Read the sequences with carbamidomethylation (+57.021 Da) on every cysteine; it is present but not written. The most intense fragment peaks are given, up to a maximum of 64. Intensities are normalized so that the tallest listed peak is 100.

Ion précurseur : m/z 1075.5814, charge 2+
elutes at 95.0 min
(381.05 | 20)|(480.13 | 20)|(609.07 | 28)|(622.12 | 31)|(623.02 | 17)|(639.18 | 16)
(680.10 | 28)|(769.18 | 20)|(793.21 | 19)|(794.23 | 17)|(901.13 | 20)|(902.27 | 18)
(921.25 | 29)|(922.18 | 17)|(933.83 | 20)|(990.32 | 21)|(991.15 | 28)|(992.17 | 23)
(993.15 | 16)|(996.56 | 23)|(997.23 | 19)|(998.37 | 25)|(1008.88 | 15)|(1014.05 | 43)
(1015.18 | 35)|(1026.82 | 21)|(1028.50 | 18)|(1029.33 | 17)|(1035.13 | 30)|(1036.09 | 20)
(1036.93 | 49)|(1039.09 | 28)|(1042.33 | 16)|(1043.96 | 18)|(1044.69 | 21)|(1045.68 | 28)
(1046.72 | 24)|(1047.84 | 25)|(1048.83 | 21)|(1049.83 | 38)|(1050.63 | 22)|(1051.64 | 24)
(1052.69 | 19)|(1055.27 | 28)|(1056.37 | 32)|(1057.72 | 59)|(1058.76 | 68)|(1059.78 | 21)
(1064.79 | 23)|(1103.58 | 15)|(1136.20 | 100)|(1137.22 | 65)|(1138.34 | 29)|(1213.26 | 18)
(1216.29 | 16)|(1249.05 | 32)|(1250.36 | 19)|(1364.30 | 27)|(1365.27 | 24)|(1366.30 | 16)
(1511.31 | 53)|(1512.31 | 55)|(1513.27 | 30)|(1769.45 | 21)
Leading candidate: GILAGNIFDLGSAQLAEVFSK
Probability: 99%
Alternative assignments: none close
Theoretical neutral mass: 2149.1419 Da
Precursor mass error: +2.9 ppm
Explained intensity: 37%
Bonds covered: 12 of 20
Neutral mass: 2149.148 Da
Explained peaks: 1136.20 = y11 | 1137.22 = y11 isotope | 1512.31 = y14 isotope | 1511.31 = y14 | 622.12 = b7-NH3 | 921.25 = y8 | 609.07 = y5 | 680.10 = y6 | 1364.30 = y13 | 1365.27 = y13 isotope | 990.32 = y19^2 | 480.13 = y4 | 901.13 = b9 | 381.05 = y3 | 769.18 = b8-NH3 | 933.83 = y18^2 | 793.21 = y7 | 997.23 = b10-NH3 | 623.02 = b7-NH3 isotope | 922.18 = y8 isotope | 639.18 = b7

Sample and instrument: The protease used was trypsin. Fragmentation was carried out by CID. Fragment m/z values are accurate only to about 0.5.